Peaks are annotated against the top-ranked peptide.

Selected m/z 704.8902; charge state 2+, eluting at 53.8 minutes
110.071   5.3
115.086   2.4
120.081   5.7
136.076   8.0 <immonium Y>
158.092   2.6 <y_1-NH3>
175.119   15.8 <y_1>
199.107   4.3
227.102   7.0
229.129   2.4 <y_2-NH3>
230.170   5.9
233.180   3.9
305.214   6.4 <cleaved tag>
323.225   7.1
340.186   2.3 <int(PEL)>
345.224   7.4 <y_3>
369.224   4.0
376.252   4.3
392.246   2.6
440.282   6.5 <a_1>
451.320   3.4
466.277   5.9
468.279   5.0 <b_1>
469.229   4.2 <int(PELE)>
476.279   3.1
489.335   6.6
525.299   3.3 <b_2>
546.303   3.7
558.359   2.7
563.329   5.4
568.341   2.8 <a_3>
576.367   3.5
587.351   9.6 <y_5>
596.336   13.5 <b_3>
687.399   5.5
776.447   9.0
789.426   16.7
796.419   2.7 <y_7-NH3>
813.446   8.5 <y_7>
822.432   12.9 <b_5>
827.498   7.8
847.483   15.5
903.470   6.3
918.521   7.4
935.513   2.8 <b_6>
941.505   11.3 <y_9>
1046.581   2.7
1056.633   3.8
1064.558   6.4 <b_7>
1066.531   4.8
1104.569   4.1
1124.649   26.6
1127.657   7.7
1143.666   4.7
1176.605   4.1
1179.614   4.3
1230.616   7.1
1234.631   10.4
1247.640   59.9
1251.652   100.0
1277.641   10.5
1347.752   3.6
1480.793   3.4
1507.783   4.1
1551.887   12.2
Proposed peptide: (tmtpro)-YGAPELEVAR
Posterior probability: 99%
Modified residues: a TMTpro tag on the N-terminus
Calculated mass: 1407.7683 Da
Protein match: Serine incorporator 5 (Serinc5, Q63175)
Position in protein: 344-353
Organism: Rattus norvegicus
Order not shown by the fragments: P4-E5, V8-A9

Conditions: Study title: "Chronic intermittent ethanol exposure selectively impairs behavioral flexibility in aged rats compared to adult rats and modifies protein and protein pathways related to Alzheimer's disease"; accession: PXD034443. The sample analysed here came from Rattus norvegicus. The sample: material: hippocampus; time: aged (70 weeks old at start); tmt mix: ethanol gavage and water gavage rats; fraction: 18. Digestion enzyme: trypsin. MS instrument: Q Exactive HF.